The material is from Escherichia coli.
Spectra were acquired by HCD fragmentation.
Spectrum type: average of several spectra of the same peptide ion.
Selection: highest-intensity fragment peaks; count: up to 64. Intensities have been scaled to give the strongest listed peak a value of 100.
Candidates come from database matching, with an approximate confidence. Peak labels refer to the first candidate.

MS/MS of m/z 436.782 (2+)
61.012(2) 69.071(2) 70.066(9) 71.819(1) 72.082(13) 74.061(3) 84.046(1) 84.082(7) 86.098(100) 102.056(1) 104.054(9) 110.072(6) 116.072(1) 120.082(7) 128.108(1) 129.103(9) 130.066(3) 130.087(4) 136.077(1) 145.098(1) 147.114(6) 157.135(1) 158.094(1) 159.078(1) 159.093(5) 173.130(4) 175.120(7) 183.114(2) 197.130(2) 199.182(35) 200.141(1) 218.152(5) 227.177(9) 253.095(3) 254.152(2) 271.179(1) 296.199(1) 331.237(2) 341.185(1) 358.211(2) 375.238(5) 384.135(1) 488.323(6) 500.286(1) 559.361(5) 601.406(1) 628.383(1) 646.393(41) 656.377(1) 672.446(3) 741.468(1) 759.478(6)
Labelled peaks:
ion	m/z
y1 +R	175.120
y3 +SL	375.238
y4 +L	488.323
y5 +A	559.361
y6 +S	646.393
y7 +L	759.478
b2 +IL	227.177
y1-NH3	158.094
y2-NH3	271.179
y3-NH3	358.211
y6-H2O	628.383
y7-H2O	741.468
b3-H2O	296.199
a2	199.182
internal SA	159.078
immonium L/I	86.098
Best match: ILSALSLR (near certain, 99%)
Modified residues: none; Calculated monoisotopic mass: 871.5491 Da; Residues whose order the peaks leave open: S6-L7